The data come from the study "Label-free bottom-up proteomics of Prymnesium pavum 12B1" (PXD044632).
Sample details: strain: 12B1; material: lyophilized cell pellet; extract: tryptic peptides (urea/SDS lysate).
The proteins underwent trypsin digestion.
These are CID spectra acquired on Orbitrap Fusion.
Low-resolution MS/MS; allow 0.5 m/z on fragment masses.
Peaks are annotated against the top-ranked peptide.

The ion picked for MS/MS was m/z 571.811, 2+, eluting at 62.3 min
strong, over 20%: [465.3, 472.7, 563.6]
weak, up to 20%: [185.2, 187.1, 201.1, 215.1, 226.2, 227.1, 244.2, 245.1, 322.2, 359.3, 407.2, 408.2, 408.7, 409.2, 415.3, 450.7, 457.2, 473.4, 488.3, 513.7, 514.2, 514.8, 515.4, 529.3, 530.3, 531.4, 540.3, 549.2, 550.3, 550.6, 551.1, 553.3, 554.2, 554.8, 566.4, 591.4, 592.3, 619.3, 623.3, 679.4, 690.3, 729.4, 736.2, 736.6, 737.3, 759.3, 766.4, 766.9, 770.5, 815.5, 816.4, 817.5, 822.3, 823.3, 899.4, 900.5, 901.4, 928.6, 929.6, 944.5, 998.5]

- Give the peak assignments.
  y2 +PK (244.2) | y3 +Y (407.2) | y5 +AL (591.4) | y7 +SH (815.5) | y8 +L (928.6) | b2 +DV (215.1) | b4 +LS (415.3) | b6 +HA (623.3) | b8 +LY (899.4) | y2-H2O (226.2) | y2-NH3 (227.1) | a2 (187.1) | precursor-NH3++ (563.6)

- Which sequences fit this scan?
  DVLSHALYPK, probability 99%

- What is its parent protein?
  pyruvate carboxylase (AB1Y20_022075, A0AB34JG84), residues 1066 to 1075.

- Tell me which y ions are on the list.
  y2, y3, y5, y7 and y8.

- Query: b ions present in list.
  b2, b4, b6 and b8.

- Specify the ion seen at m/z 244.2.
  The ion observed at m/z 244.2 is y2. It represents the last 2 residues (PK), charge 1+.